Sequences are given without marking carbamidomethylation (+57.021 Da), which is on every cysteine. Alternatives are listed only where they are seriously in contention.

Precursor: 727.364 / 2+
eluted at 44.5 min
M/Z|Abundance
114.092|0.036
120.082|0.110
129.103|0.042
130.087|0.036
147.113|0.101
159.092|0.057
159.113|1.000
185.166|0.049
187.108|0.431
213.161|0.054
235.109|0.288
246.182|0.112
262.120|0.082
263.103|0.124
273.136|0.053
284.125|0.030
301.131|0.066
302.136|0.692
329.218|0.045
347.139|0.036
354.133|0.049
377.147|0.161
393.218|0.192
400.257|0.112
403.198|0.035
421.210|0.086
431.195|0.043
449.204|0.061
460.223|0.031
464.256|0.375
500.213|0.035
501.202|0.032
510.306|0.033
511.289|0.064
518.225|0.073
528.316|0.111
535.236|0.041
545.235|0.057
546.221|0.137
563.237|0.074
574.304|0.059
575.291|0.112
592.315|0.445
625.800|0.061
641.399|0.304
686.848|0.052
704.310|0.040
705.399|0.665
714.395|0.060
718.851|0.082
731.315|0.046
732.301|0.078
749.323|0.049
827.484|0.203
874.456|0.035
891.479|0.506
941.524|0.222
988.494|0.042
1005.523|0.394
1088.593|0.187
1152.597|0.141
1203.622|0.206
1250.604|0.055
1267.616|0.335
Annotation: 147.11: y1 +K; 246.18: y2 +V; 393.22: y3 +M[+15.9949]; 464.26: y4 +A; 592.32: y5 +Q; 705.40: y6 +L; 891.48: y7 +W; 1005.52: y8 +N; 1152.60: y9 +F; 1267.62: y10 +D; 187.11: b2 +SV; 302.14: b3 +D; 449.20: b4 +F; 749.32: b6 +NW; 129.10: y1-H2O; 130.09: y1-NH3; 329.22: y3-CH4SO; 400.26: y4-CH4SO; 528.32: y5-CH4SO; 575.29: y5-NH3; 641.40: y6-CH4SO; 827.48: y7-CH4SO; 874.46: y7-NH3; 941.52: y8-CH4SO; 988.49: y8-NH3; 1088.59: y9-CH4SO; 1203.62: y10-CH4SO; 625.80: y10-NH3 2+; 284.13: b3-H2O; 431.20: b4-H2O; 545.24: b5-H2O; 546.22: b5-NH3; 731.32: b6-H2O; 732.30: b6-NH3; 159.11: a2; 421.21: a4; 718.85: prec-NH3 2+; 235.11: int(DF-CO); 262.12: int(FN); 263.10: int(DF); 273.14: int(NW-CO); 301.13: int(NW); 347.14: int(QAM[+15.9949]); 377.15: int(DFN); 460.22: int(LQAM[+15.9949]); 120.08: immonium F; 159.09: immonium W
Call: SVDFNWLQAM[+15.9949]VK - 0.99
Chemical formula: C66H100N16O19S
Protein's organism: Homo sapiens
Measured neutral mass: 1452.713 Da

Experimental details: The sample derives from Homo sapiens. Digestion: trypsin. Fragmented by HCD.